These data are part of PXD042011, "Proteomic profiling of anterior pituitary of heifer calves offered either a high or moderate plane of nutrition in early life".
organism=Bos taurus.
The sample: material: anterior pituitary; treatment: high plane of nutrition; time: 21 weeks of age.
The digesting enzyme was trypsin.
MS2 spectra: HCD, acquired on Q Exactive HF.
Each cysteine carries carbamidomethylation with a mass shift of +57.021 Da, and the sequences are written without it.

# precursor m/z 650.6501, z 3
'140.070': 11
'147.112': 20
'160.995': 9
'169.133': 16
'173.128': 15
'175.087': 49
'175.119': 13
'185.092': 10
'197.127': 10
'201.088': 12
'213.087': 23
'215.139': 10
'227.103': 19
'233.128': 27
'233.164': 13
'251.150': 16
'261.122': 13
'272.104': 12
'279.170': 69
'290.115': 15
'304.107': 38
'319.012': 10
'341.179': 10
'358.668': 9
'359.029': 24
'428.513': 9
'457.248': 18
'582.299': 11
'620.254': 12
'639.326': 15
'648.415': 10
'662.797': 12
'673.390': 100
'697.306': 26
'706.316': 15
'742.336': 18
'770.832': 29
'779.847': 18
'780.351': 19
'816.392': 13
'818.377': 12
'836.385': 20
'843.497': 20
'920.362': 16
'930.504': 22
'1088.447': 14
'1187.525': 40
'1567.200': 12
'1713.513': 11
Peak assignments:
| m/z | ion |
|---|---|
| 279.170 | y2 |
| 639.326 | y11++ |
| 662.797 | b11++ |
| 697.306 | b12-H2O++ |
| 706.316 | b12++ |
| 742.336 | b6-H2O |
| 770.832 | b13-H2O++ |
| 779.847 | b13++ |
| 780.351 | b13++ isotope |
| 836.385 | b14++ |
| 920.362 | b7 |
| 1088.447 | b9 |
| 1187.525 | b10 |
Sequence: RVEQCSCPAVHSFIFI [confident]
Modifications: only the fixed ones | Mass error: -0.2 ppm | Explained intensity: 32% | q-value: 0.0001 | Species: Bos taurus | Neutral mass: 1948.928 Da | Order not fixed by the main ion series: R1-C5, S6-C7, P8-A9, F15-I16